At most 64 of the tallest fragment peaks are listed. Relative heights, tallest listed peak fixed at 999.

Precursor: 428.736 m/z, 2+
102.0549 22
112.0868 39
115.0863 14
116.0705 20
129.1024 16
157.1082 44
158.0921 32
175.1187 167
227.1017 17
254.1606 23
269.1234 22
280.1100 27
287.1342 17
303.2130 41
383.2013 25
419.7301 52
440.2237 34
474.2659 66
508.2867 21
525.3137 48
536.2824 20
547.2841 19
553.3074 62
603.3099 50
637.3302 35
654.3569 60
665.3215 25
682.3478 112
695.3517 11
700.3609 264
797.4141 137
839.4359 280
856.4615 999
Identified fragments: 175.1187: y1 +R; 474.2659: y4 +GIE; 603.3099: y5 +E; 700.3609: y6 +P; 254.1606: b2 +RP; 383.2013: b3 +E; 440.2237: b4 +G; 553.3074: b5 +I; 682.3478: b6 +E; 157.1082: y1-H2O; 158.0921: y1-NH3; 287.1342: y2-NH3; 536.2824: b5-NH3; 665.3215: b6-NH3; 525.3137: a5; 654.3569: a6; 419.7301: parent-H2O(2+); 856.4615: parent; 102.0549: Imm-E; 112.0868: Imm-R-NH3
Ranked matches:
1. RPEGIER (0.99)
Modified residues: none
Calculated mass: 855.4563 Da
Intensity explained: 77%
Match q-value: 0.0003

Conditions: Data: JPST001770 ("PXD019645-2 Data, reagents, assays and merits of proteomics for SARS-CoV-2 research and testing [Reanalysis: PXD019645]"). Protease used: trypsin. MS instrument: Orbitrap Fusion Lumos.